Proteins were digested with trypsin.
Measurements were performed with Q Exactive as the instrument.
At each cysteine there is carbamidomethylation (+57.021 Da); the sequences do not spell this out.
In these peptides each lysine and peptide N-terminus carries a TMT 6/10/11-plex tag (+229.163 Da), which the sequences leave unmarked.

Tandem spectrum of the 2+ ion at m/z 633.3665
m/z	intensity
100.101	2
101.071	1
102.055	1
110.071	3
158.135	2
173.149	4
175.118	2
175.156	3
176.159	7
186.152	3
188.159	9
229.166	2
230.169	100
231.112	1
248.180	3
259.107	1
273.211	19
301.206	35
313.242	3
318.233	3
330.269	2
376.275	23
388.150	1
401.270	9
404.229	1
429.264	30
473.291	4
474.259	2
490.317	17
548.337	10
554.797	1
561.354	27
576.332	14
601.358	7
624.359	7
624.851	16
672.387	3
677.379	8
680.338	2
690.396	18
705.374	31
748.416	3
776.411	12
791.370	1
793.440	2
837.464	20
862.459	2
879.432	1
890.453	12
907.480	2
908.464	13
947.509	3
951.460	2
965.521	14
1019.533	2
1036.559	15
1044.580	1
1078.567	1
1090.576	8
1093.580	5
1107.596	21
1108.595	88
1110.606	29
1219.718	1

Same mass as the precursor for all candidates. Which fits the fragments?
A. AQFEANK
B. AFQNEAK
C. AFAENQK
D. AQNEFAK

Answer: A
Compare the matched b and y ions: 12 for A, 6 for B, 4 for C and 6 for D.

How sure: almost certain, 99%
Matched peaks: 101.07 imm. Q, 102.06 imm. E, 230.17 tag ion, 273.21 a1, 301.21 b1, 376.28 y1, 401.27 a2, 429.26 b2, 473.29 y2-NH3, 474.26 y6-H2O 2+, 490.32 y2, 548.34 a3, 561.35 y3, 576.33 b3, 624.36 precursor-H2O 2+, 624.85 precursor-NH3 2+, 672.39 y4-H2O, 677.38 a4, 690.40 y4, 705.37 b4, 748.42 a5, 776.41 b5, 837.46 y5, 862.46 a6, 890.45 b6, 947.51 y6-H2O, 965.52 y6